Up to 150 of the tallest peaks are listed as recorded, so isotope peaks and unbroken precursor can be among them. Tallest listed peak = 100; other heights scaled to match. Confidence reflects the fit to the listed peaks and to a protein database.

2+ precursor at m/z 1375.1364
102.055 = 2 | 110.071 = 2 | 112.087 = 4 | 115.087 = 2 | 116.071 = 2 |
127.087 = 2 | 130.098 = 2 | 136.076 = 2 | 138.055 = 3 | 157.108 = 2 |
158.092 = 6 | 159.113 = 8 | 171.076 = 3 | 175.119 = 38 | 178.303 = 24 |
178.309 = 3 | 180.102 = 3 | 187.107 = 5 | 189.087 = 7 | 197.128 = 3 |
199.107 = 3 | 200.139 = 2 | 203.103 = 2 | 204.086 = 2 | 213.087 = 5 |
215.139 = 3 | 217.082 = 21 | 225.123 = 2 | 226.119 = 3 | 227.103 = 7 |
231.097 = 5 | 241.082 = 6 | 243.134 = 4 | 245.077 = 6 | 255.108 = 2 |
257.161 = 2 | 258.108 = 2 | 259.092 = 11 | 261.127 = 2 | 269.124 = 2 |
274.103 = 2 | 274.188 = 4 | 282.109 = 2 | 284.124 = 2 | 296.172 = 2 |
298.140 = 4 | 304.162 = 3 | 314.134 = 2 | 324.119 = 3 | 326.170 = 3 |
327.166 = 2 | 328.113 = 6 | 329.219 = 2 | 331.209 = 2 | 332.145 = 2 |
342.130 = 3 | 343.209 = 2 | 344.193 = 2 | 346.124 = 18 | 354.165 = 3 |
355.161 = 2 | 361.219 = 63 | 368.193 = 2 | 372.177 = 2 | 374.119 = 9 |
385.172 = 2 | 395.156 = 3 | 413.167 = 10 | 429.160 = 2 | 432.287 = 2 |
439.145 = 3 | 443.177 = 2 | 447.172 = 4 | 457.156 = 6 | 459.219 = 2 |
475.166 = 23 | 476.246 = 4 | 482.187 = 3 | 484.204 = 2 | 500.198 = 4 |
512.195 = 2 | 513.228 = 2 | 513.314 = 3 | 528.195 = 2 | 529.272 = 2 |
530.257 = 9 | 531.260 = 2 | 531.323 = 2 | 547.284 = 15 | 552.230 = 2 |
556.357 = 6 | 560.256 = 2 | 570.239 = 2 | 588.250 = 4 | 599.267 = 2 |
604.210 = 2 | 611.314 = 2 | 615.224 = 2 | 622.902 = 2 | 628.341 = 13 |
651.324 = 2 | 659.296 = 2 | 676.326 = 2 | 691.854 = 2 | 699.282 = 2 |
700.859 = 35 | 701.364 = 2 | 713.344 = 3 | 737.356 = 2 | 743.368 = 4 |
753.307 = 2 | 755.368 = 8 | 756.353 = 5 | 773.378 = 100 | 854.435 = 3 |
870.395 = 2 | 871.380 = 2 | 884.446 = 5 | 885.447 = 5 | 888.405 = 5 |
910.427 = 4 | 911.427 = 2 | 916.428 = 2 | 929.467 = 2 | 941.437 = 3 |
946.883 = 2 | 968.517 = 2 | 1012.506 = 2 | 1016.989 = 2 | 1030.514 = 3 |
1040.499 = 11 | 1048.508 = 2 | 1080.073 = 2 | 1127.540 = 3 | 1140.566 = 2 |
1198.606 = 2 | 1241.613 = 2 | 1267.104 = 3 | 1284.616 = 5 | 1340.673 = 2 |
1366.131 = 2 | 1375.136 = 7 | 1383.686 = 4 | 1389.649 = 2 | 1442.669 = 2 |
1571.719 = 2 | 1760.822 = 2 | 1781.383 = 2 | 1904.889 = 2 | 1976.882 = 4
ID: TDEEIETETSVDVGSLRDPEADSVR 0.99
Intensity explained: 72% | Backbone bonds with an ion: 15 of 24 | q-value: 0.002 | Source protein: Cytochrome b-c1 complex subunit Rieske, mitochondrial (O3P69_016937, A0AAW0TUF3) | Location: 180-204 | Protein's organism: Scylla paramamosain | Residues whose order the peaks leave open: T1-D2, T7-D12, G14-R17
Annotated peaks: y7+ (773.378), y3+ (361.219), y1+ (175.119), y13++ (700.859), b4+ (475.166), b2+ (217.082), b3+ (346.124), y5+ (547.284), int EE (259.092), int DPEA (413.167), int DEE (374.119), y5-NH3+ (530.257), int SV-CO (159.113), y7-H2O+ (755.368), int PE (227.103), parent++ (1375.136), a2+ (189.087), y1-NH3+ (158.092), int EE-H2O (241.082), b4-H2O+ (457.156), int DE (245.077), b3-H2O+ (328.113), y8+ (888.405), int SV (187.107), int DP (213.087), y7-NH3+ (756.353), y12-NH3+ (1284.616), int ET (231.097), b5+ (588.250), y13-NH3+ (1383.686), int PEA (298.140), a4+ (447.172), b18+ (1976.882), immonium R-NH3 (112.087), y4+ (476.246), int PEADS (500.198), int EI (243.134), y2+ (274.188), int EEI-H2O (354.165), int DPE (342.130), int EI-CO (215.139), y23++ (1267.104), int PE-CO (199.107), int DPE-H2O (324.119), y19++ (1016.989), y2-NH3+ (257.161), int TET-H2O (314.134), y5-NH3+ iso1 (531.260), a5+ (560.256), int ADS (274.103), y12++ (651.324), y5-H2O+ (529.272), parent-H2O++ (1366.131), y8-H2O+ (870.395), y3-H2O+ (343.209), y13-H2O++ (691.854), y4-NH3+ (459.219), y3-NH3+ (344.193), int EI-H2O (225.123), int EEI (372.177), immonium E (102.055), int TET (332.145), y13++ iso1 (701.364), b6-H2O+ (699.282), int PEADSV (599.267), y8-NH3+ (871.380), y10-NH3+ (1140.566), b5-H2O+ (570.239), y6-NH3+ (659.296), y1-H2O+ (157.108), int ET-CO (203.103), y6+ (676.326)

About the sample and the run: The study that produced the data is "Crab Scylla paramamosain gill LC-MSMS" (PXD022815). Organism(s): Scylla paramamosain. Digested with trypsin. The spectra come from Orbitrap Fusion Lumos, and fragmentation was by HCD.